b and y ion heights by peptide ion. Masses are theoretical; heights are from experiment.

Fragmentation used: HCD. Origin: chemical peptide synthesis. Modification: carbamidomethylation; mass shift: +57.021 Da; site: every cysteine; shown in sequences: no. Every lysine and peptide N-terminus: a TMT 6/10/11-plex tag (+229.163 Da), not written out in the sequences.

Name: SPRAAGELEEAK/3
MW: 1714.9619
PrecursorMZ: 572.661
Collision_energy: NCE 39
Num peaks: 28
224.1601 50 y2^2
285.6817 290 b3^2
317.2022 390 b1
321.2003 60 b4^2
356.7188 40 b5^2
376.2757 749 y1
385.2296 100 b6^2
447.3128 999 y2
449.7508 729 b7^2
506.2929 140 b8^2
570.3561 30 b3
570.8141 440 b9^2
576.3555 759 y3
635.3354 290 b10^2
670.8540 100 b11^2
700.3907 80 y11^2
705.3980 430 y4
712.4304 10 b5
769.4518 20 b6
818.4821 190 y5
898.4944 110 b7
947.5247 20 y6
1004.5461 50 y7
1011.5784 20 b8
1075.5833 20 y8
1140.6211 50 b9
1146.6204 30 y9
1269.6637 50 b10

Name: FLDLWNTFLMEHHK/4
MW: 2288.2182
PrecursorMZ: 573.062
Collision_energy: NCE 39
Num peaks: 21
257.1710 100 y2^2
325.7004 180 y3^2
376.2757 390 y1
377.2386 70 b1
390.2217 60 y4^2
455.7419 170 y5^2
490.3227 70 b2
512.2840 250 y6^2
513.3347 390 y2
585.8182 250 y7^2
605.3496 999 b3
636.3420 180 y8^2
650.3936 150 y3
693.3635 170 y9^2
718.4337 599 b4
779.4362 70 y4
786.4031 20 y10^2
904.5130 70 b5
910.4766 50 y5
1018.5559 20 b6
1023.5607 20 y6

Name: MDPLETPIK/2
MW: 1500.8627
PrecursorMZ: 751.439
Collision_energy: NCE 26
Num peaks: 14
361.2107 100 b1
376.2757 150 y1
476.2376 999 b2
573.2904 10 b3
586.4125 240 y3
686.3745 40 b4
687.4603 170 y4
815.4171 150 b5
816.5028 20 y5
916.4647 110 b6
929.5869 10 y6
1026.6396 739 y7
1126.6016 60 b8
1141.6666 80 y8

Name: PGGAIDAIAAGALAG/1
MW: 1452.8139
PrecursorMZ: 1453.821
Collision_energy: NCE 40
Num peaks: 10
384.2444 120 b2
441.2659 270 b3
512.3030 360 b4
625.3871 120 b5
740.4140 999 b6
811.4511 360 b7
924.5352 110 b8
995.5723 60 b9
1066.6094 20 b10
1123.6309 20 b11

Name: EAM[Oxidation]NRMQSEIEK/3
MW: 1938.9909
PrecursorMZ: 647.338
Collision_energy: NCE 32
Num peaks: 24
309.7048 68 y3^2
359.2128 431 b1
376.2757 795 y1
424.2183 386 b5^2
430.2499 182 b2
489.7386 91 b6^2
505.3183 931 y2
553.7678 114 b7^2
577.2853 250 b3
618.4024 999 y3
625.3422 545 y8^2
661.8052 409 b9^2
682.3637 409 y9^2
691.3282 91 b4
718.3472 114 b10^2
747.4450 386 y4
755.8814 68 y10^2
782.8685 386 b11^2
791.4000 386 y11^2
834.4770 636 y5
847.4294 68 b5
962.5356 204 y6
1093.5760 250 y7
1564.7297 45 b11

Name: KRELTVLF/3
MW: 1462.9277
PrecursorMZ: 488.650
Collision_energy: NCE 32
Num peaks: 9
166.0863 270 y1
279.1703 90 y2
436.7896 30 b3^2
493.3316 20 b4^2
543.8554 460 b5^2
592.3705 20 y5
593.3896 999 b6^2
649.9316 440 b7^2
1086.7035 10 b5